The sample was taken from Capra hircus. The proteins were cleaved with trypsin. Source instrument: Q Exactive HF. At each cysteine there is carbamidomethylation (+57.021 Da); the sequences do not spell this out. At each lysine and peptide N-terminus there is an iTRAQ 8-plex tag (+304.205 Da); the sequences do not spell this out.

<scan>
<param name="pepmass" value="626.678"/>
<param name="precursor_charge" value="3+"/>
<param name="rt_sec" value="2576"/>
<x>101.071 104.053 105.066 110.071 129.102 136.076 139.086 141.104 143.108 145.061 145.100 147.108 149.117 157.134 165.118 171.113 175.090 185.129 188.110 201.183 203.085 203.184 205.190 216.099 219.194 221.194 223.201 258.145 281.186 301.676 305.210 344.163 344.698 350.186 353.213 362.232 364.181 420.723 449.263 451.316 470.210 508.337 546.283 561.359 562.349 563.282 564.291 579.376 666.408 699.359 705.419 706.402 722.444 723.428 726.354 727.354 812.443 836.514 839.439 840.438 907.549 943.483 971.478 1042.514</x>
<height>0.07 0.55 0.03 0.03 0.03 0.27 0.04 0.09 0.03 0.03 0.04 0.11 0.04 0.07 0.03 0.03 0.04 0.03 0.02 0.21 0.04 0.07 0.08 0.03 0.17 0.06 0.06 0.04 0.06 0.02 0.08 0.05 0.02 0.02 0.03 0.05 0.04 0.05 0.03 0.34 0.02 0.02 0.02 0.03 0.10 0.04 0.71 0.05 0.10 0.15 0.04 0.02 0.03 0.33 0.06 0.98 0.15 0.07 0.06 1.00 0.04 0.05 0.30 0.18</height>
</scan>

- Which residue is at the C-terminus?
  Lysine, i.e. K.

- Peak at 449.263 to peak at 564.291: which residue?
  Here the gap is 115.028, a match for aspartate (D) with its residue mass of 115.027.

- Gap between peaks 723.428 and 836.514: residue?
  Subtraction gives 113.086, which matches the residue mass of leucine or isoleucine (L/I) (113.084).

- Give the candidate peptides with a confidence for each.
  GSDYLMALGSQK
Conf.: firm

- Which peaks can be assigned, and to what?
  840.438 b5; 727.354 b4; 564.291 b3; 104.053 immonium M; 451.316 y1; 723.428 y4; 971.478 b6; 136.076 immonium Y; 1042.514 b7; 699.359 a4; 812.443 a5; 666.408 y3; 562.349 y2-NH3; 305.210 cleaved tag; 836.514 y5; 157.134 int. AL-CO; 101.071 immonium Q; 362.232 b1; 579.376 y2; 943.483 a6; 175.090 int. MA-CO; 705.419 y4-H2O; 203.085 int. MA; 907.549 y6; 258.145 int. LGS; 353.213 y4-H2O^2+; 449.263 b2; 171.113 int. LG; 185.129 int. AL; 145.061 int. GS; 216.099 int. SQ; 706.402 y4-NH3; 546.283 b3-H2O

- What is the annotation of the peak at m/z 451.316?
  The peak at m/z 451.316 is the ion y1, which here means the last residue (K), charge 1+.

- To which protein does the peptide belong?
  Pyridoxal kinase (A0A8C2NP41), residues 265 to 276 (other genes whose proteins hold it: 4).

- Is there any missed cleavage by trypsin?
  Missed cleavages: none.

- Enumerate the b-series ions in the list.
  b1, b2, b3, b4, b5, b6 and b7.